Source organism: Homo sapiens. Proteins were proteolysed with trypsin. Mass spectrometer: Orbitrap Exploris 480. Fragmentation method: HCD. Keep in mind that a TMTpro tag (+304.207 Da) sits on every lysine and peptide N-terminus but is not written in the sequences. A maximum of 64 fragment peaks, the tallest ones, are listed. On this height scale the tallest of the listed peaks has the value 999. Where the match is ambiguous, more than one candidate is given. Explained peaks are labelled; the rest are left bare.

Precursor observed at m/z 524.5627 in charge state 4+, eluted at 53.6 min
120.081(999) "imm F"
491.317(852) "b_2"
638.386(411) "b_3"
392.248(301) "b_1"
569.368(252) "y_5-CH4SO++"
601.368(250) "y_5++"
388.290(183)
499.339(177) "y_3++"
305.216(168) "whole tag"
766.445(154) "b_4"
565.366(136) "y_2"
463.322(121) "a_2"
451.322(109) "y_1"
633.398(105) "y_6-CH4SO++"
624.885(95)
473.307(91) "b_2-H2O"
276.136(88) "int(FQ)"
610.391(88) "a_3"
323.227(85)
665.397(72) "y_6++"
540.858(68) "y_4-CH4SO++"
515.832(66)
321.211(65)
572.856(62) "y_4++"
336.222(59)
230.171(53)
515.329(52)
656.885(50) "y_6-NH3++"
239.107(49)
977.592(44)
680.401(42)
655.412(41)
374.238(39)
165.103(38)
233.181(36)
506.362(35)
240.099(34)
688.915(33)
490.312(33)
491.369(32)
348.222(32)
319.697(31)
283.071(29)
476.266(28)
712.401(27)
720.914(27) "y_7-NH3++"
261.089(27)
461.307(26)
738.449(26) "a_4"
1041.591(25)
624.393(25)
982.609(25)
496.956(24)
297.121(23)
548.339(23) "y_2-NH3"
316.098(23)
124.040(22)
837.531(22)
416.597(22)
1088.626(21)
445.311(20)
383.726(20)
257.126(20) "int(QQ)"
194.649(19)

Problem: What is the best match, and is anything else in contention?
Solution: SVFQQGM(+15.99)KNK
P(correct): 0.99

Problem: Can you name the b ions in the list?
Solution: b1, b2, b3 and b4.

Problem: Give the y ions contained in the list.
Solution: y1, y2, y3, y4, y5 and y6.